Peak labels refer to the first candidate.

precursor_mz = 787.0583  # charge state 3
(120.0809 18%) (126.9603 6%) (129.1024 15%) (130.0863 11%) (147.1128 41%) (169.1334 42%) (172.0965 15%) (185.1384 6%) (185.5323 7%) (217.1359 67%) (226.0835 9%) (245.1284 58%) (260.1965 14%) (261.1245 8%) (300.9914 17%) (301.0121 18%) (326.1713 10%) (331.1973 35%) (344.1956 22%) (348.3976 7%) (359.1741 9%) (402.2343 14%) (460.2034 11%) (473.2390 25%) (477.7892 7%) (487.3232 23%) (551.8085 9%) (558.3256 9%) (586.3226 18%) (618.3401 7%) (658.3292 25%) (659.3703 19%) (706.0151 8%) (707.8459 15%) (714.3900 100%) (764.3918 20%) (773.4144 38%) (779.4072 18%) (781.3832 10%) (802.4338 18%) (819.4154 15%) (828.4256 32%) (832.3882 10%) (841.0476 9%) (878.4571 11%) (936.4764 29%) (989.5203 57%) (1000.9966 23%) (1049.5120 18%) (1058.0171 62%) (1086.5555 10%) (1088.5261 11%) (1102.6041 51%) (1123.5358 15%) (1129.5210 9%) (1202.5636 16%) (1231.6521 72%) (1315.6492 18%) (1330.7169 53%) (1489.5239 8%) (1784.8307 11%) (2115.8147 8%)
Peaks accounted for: y1 = 147.11 | y3 = 331.20 | y4 = 402.23 | y8 = 878.46 | y10 = 1086.56 | y13^2 = 707.85 | y14^2 = 764.39 | y15^2 = 828.43 | y19^2 = 1123.54 | b2 = 261.12 | b6 = 832.39 | b7^2 = 473.24 | b9 = 1202.56 | y1-H2O = 129.10 | y1-NH3 = 130.09 | y15-H2O^2 = 819.42 | prec-NH3^3 = 781.38
Proposed peptide: IM(+15.99)NEK(+72.02)QIEQAAHELYAAPSK, probable, 85%; or something unlisted, outside chance, 15%
Mods: oxidation on M2 and lactylation on K5
Precursor mass error: +0.2 ppm
Intensity explained: 22%
Bonds covered: 11 of 19
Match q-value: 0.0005
Protein match: Vitellogenin-1 (LOC113202497, A0A6J1RUH2)
Location: 629-648
Neutral mass: 2358.153 Da
Order not shown by the fragments: N3-K5, E8-Q9, A11-H12, E13-A16, P18-S19

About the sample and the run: Sample from Frankliniella sp. BIOUG14947-G11. Conditions of this sample: material: whole insect; extract: anti-lactyllysine immunoaffinity enrichment. The digest was prepared with trypsin. Recorded with HCD fragmentation (instrument: Q Exactive HF).